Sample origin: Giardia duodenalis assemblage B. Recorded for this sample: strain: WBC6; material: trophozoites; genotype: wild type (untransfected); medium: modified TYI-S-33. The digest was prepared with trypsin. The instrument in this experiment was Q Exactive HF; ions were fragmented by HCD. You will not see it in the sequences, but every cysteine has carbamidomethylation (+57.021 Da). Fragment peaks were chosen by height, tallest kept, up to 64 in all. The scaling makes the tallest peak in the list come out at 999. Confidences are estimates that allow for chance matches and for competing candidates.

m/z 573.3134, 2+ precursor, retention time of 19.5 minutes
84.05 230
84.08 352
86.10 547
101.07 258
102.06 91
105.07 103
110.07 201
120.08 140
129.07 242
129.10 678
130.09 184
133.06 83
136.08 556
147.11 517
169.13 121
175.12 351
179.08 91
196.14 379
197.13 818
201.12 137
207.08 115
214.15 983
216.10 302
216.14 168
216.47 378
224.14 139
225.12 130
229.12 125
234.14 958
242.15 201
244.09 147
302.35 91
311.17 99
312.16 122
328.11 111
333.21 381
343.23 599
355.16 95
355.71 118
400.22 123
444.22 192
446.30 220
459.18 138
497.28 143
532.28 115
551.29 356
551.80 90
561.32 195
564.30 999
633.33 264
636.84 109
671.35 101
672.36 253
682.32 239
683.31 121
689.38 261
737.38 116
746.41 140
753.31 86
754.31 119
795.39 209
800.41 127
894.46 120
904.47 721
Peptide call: QISQQDIVSK
Chance of being right: 0.99
Close rivals: none close
Share of listed intensity explained: 57%
Backbone bonds with an ion: 7 of 9
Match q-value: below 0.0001
Measured neutral mass: 1144.612 Da
Stretches of unproven order: Q1-I2, S3-Q4
Annotated peaks:
84.05	immonium Q-NH3
84.08	immonium K-NH3
86.10	immonium L/I
101.07	a1
129.10	y1-H2O
130.09	y1-NH3
147.11	y1
201.12	int(IS)
214.15	a2
216.10	int(SQ)
216.14	y2-H2O
224.14	b2-H2O
225.12	b2-NH3
229.12	int(DI)
234.14	y2
242.15	b2
244.09	int(QD)
311.17	b3-H2O
312.16	b3-NH3
333.21	y3
400.22	y7-H2O²⁺
444.22	y8-NH3²⁺
446.30	y4
459.18	int(SQQD)
561.32	y5
672.36	y6-NH3
682.32	b6-H2O
683.31	b6-NH3
689.38	y6
795.39	b7-H2O
800.41	y7-NH3
894.46	b8-H2O
904.47	y8